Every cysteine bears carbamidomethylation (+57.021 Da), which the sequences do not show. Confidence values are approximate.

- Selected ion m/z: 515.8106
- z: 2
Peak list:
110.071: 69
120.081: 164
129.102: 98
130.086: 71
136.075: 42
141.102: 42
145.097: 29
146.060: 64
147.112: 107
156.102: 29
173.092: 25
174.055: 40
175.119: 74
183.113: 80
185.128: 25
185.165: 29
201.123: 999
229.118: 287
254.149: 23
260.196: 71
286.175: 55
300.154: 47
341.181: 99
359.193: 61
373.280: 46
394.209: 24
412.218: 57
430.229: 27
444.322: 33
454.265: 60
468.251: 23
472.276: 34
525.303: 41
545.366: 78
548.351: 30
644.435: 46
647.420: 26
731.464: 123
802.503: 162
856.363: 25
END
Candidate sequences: {"DLASVTALLK": 0.99}
Mods: none
Theoretical neutral mass: 1029.6070 Da
Precursor mass error: -0.4 ppm
Bond coverage: 7 of 9
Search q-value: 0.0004
Precursor neutral mass: 1029.607 Da
Labelled peaks:
  129.102 y1-H2O
  130.086 y1-NH3
  145.097 int TA-CO
  147.112 y1
  173.092 int TA
  185.128 int LA
  201.123 a2
  229.118 b2
  260.196 y2
  286.175 int TAL
  300.154 b3
  359.193 int ASVT
  373.280 y3
  545.366 y5
  644.435 y6
  731.464 y7
  802.503 y8

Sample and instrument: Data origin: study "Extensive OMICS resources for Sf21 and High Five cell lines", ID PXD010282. Species in the dataset: Spodoptera frugiperda and Trichoplusia ni. Sample details: strain: Sf21; material: cells; extract: tryptic peptides, high pH reversed-phase prefractionated; method: MaxQuant Andromeda peak list, HCD FTMS. Digestion was done with trypsin. Fragment m/z values are singly charged equivalents where a charge could be assigned, and as recorded otherwise.